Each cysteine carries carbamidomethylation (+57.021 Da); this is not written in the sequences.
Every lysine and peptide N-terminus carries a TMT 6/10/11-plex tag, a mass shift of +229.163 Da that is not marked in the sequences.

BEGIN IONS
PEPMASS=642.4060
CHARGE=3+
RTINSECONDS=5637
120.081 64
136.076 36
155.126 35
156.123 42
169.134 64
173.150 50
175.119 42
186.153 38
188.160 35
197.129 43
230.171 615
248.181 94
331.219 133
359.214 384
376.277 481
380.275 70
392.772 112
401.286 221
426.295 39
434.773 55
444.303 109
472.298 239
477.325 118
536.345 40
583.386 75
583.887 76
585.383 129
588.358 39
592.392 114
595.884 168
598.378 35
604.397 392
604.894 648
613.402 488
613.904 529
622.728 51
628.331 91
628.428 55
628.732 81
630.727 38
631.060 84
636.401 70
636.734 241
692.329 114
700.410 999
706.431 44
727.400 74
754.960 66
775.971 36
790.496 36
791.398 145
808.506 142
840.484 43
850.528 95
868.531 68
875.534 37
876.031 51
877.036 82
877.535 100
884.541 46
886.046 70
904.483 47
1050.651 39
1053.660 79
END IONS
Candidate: EIIDPVLDRIRK
Chance of being right: 99%
Modified residues: only the fixed ones; Formula: C81[13C]8H155N21[15N]2O23; Bonds covered: 6 of 11; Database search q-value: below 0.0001; Protein: Tubulin alpha-4A chain (Tuba4a, P68368); Protein's organism: Mus musculus
Peak assignments: [(169.134, "PV-CO internal"), (197.129, "PV internal"), (230.171, "cleaved tag"), (331.219, "a1"), (359.214, "b1"), (376.277, "y1"), (392.772, "y4-NH3²⁺"), (401.286, "y4²⁺"), (426.295, "RIR internal"), (444.303, "a2"), (472.298, "b2"), (585.383, "b3"), (604.397, "y8-H2O²⁺"), (604.894, "y8-NH3²⁺"), (613.402, "y8²⁺"), (613.904, "y8²⁺ 13C"), (636.401, "parent-H2O³⁺"), (636.734, "parent-NH3³⁺"), (700.410, "b4")]

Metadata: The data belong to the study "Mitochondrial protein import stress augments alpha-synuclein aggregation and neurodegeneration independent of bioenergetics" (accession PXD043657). Sampled organism(s): Mus musculus. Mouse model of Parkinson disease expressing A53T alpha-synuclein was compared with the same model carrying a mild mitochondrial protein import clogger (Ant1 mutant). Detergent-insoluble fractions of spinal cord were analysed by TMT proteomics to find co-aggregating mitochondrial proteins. The sample: material: spinal cord, Triton X-100 insoluble fraction; extract: 0.5% Triton X-100 insoluble fraction. The enzyme used for digestion was trypsin. Instrument = Orbitrap Fusion Lumos.